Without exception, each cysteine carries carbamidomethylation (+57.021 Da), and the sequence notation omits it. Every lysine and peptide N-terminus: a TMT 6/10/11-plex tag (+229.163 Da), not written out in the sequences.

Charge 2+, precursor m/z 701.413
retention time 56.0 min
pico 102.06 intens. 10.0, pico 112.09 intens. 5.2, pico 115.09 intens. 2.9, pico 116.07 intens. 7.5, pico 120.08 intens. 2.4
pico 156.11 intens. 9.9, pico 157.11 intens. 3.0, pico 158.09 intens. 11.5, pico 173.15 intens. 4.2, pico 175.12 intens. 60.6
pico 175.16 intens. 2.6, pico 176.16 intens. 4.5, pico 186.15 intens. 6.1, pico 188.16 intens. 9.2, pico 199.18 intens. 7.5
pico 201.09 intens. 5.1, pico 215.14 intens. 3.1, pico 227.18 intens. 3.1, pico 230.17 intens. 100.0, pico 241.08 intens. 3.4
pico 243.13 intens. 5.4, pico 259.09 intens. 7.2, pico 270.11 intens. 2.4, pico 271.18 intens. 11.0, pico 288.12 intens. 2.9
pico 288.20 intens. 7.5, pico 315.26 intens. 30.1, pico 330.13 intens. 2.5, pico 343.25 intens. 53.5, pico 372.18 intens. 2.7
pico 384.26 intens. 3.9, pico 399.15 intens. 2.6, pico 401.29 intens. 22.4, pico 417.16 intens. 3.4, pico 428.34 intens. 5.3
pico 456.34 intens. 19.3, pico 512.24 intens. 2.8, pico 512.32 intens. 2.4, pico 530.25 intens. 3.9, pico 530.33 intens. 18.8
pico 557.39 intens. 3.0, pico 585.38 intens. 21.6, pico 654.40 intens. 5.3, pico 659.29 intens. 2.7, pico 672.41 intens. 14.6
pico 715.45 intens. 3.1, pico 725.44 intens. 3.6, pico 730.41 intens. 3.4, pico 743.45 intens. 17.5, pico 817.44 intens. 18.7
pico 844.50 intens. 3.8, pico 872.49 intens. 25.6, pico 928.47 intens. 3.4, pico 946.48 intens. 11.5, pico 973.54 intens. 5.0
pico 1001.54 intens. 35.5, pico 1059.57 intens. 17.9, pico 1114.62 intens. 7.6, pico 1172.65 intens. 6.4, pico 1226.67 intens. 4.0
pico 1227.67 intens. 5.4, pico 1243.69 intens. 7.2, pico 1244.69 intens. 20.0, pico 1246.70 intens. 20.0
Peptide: LIESAEELIR, probability 0.99
Formula: C59[13C]4H109N14[15N]O20
Explained intensity: 83%
Cleavages seen: 9 of 9
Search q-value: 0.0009
From protein: DnaJ homolog subfamily C member 3 (Dnajc3, Q91YW3)
Residues: 271-280
Species: Mus musculus
Neutral mass: 1400.811 Da
Residues whose order the peaks leave open: none
Ion assignments: [(102.06, "immonium E"), (112.09, "immonium R-NH3"), (157.11, "y1-H2O"), (158.09, "y1-NH3"), (175.12, "y1"), (199.18, "LI-CO internal"), (201.09, "AE internal"), (215.14, "IE-CO internal"), (227.18, "LI internal"), (230.17, "whole tag"), (241.08, "EE-H2O internal"), (243.13, "IE internal"), (259.09, "EE internal"), (270.11, "ESA-H2O internal"), (271.18, "y2-NH3"), (288.12, "ESA internal"), (288.20, "y2"), (315.26, "a1"), (330.13, "AEE internal"), (343.25, "b1"), (372.18, "EEL internal"), (384.26, "y3-NH3"), (401.29, "y3"), (417.16, "ESAE internal"), (428.34, "a2"), (456.34, "b2"), (512.32, "y4-H2O"), (530.33, "y4"), (557.39, "a3"), (585.38, "b3"), (654.40, "b4-H2O"), (672.41, "b4"), (715.45, "a5"), (725.44, "b5-H2O"), (730.41, "y6"), (743.45, "b5"), (817.44, "y7"), (844.50, "a6"), (872.49, "b6"), (928.47, "y8-H2O"), (946.48, "y8"), (973.54, "a7"), (1001.54, "b7"), (1059.57, "y9"), (1114.62, "b8")]

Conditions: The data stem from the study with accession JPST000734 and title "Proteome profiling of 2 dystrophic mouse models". The sample was prepared from Mus musculus. Recorded for this sample: strain: C57BL/6 background; material: tibialis anterior muscle; health: mixed: healthy and Duchenne muscular dystrophy models; time: 16 weeks of age; multiplexed genotypes: wild type, mdx, mdx52 (3 mice each); fraction: IEF fraction 33. Proteins were digested with trypsin. Peptides were fragmented with HCD and the spectra were recorded on Q Exactive.